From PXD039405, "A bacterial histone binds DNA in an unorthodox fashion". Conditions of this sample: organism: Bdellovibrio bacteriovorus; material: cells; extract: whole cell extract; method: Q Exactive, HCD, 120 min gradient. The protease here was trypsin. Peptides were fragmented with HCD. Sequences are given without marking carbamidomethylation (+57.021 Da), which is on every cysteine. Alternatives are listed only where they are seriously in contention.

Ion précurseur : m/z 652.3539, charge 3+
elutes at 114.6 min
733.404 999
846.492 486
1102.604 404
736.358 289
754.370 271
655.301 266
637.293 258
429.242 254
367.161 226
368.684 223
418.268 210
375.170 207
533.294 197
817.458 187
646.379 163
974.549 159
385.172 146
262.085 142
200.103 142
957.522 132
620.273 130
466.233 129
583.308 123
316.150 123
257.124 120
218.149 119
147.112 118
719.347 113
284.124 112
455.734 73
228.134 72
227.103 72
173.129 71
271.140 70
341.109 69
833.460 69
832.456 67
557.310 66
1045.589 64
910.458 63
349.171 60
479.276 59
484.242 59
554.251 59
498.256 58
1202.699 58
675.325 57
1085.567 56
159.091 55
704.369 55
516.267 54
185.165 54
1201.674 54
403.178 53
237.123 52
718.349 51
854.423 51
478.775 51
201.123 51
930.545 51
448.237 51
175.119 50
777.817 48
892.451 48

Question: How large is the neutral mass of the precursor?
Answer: The m/z less the proton mass (1.00728), all multiplied by 3, is 1954.040 Da.

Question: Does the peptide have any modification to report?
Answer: No.

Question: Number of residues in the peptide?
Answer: Residue count: 20.

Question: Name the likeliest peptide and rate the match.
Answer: QAAPEGTVVGAQISIDSLAK, 0.98

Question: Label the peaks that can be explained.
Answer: 147.112 y1, 200.103 b2, 201.123 y2-NH3, 218.149 y2, 227.103 internal PE, 228.134 internal VGA, 257.124 internal GAQ, 271.140 b3, 284.124 internal PEG, 316.150 internal SID, 385.172 internal PEGT, 403.178 internal SIDS, 418.268 y4, 478.775 y9-H2O 2+, 479.276 y9-H2O 2+ 13C, 484.242 internal PEGTV, 516.267 y5-NH3, 533.294 y5, 554.251 b6, 583.308 internal PEGTVV, 637.293 b7-H2O, 646.379 y6, 655.301 b7, 733.404 y7, 736.358 b8-H2O, 754.370 b8, 846.492 y8, 892.451 b10-H2O, 910.458 b10, 957.522 y9-NH3, 974.549 y9, 1045.589 y10, 1085.567 y11-NH3, 1102.604 y11, 1201.674 y12

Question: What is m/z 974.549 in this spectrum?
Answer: m/z 974.549 = y9; the last 9 residues (QISIDSLAK), charge 1+.